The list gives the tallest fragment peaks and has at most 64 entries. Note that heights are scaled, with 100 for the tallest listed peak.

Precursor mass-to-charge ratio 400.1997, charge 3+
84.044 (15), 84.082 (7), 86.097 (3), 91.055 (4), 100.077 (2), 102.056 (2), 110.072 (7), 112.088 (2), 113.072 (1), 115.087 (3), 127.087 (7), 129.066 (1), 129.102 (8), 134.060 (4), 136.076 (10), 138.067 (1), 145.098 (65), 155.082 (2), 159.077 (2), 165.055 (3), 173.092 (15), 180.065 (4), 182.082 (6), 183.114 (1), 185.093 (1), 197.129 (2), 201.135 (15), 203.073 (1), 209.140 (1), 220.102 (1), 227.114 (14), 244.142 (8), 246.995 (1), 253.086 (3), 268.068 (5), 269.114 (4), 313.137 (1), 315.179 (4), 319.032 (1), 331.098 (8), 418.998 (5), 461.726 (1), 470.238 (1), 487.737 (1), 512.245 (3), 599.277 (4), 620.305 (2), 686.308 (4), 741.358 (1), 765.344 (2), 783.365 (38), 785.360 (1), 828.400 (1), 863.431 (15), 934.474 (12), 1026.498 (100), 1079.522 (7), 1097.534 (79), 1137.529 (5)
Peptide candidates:
  TASRPSSSRSY (99%)
PTMs: none | Formula: C48H79N17O19 | Intensity explained: 67% | Bond coverage: 9 of 10 | Protein: Vimentin (VIM, P08670) | Residues: 20-30 | Measured neutral mass: 1197.577 Da
Matched peaks:
ion	m/z
y9	1026.498
y10	1097.534
a2	145.098
y7	783.365
b2	173.092
immonium Y	136.076
internal SR	244.142
y10-H2O	1079.522
y1	182.082
internal ASR	315.179
y2	269.114
y6	686.308
y5	599.277
y4	512.245
internal AS	159.077
b2-H2O	155.082
immonium R-NH3	112.088
y8-NH3 2+	461.726
internal PS	185.093
y8 2+	470.238

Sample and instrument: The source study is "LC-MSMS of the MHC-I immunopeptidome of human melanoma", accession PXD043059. Organism: Homo sapiens. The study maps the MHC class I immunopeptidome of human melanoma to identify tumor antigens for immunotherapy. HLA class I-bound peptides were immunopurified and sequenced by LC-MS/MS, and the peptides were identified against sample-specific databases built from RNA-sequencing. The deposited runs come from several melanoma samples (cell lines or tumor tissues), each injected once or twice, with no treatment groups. Experimental condition: extract: MHC class I immunoprecipitated peptides. The analysis was done without digesting the sample with a protease. Instrument of acquisition: orbitrap.